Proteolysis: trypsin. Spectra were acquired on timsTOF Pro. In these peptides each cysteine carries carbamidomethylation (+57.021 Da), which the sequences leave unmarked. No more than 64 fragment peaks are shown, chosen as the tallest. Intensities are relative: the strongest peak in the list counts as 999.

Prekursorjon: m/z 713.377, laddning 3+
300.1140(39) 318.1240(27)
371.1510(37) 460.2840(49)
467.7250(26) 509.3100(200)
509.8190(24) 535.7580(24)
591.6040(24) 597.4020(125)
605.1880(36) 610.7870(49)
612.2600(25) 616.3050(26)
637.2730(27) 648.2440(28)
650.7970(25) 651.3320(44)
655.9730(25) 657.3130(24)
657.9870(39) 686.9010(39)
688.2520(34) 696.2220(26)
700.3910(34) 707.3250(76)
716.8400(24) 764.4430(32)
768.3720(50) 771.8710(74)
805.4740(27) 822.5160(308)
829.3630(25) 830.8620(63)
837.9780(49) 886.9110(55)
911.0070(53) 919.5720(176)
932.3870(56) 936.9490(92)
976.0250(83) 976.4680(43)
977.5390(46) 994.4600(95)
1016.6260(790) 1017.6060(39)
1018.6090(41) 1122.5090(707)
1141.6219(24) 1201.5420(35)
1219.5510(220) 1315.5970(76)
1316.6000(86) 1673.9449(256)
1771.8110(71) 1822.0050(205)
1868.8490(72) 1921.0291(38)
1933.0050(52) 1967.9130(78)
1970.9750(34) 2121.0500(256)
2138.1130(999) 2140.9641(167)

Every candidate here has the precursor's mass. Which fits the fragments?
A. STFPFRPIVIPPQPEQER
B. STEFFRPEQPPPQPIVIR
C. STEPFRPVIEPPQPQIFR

Option B: STEFFRPEQPPPQPIVIR. Matching b and y ions: 0 for A, 13 for B and 2 for C.

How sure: 0.99
Annotation: 300.1140 b3-H2O, 318.1240 b3, 460.2840 y8²⁺, 597.4020 y5, 612.2600 b5, 768.3720 b6, 805.4740 y7-NH3, 822.5160 y7, 911.0070 y15²⁺, 919.5720 y8, 976.4680 b8-H2O, 994.4600 b8, 1016.6260 y9, 1122.5090 b9, 1201.5420 b10-H2O, 1219.5510 b10, 1316.6000 b11, 1673.9449 y14, 1933.0050 y16-NH3